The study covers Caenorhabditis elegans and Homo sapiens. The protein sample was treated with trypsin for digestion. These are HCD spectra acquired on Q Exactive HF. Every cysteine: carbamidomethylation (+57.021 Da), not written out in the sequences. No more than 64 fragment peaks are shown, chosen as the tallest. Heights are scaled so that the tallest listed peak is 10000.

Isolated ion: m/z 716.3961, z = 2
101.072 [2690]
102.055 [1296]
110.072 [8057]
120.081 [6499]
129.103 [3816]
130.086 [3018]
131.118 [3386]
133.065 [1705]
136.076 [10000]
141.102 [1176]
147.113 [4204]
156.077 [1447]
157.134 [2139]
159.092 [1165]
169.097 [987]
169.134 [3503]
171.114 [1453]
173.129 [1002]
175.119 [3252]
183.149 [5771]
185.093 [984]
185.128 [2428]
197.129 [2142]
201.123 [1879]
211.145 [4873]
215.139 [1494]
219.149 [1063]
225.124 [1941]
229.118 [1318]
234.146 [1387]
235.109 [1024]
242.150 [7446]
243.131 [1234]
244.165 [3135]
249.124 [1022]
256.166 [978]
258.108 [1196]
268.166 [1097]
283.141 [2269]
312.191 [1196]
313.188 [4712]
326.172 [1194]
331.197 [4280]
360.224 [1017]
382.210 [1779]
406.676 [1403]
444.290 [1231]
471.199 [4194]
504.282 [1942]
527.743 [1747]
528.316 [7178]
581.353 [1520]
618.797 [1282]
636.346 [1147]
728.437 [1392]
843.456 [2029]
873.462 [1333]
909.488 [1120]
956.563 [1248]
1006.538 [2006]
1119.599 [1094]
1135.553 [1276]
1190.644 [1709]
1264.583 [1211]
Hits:
  IQAYLN[Deamidated]SLPANVK (0.99)
PTMs: deamidation on N6
Theoretical neutral mass: 1430.7769 Da
Intensity explained: 36%
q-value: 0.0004
Observed mass: 1430.778 Da
Order taken from the database: I1-Q2, Y4-L5, S7-L8, P9-A10, N11-V12
Ions assigned: [(136.076, "imm. Y"), (242.150, "b2+"), (528.316, "y5+"), (313.188, "b3+"), (147.113, "y1+"), (129.103, "y1-H2O+"), (130.086, "y1-NH3+"), (101.072, "imm. Q"), (283.141, "int. PAN"), (843.456, "y8+"), (225.124, "b2-NH3+"), (382.210, "int. PANV"), (1190.644, "y11+"), (728.437, "y7+"), (1119.599, "y10+"), (360.224, "y3+")]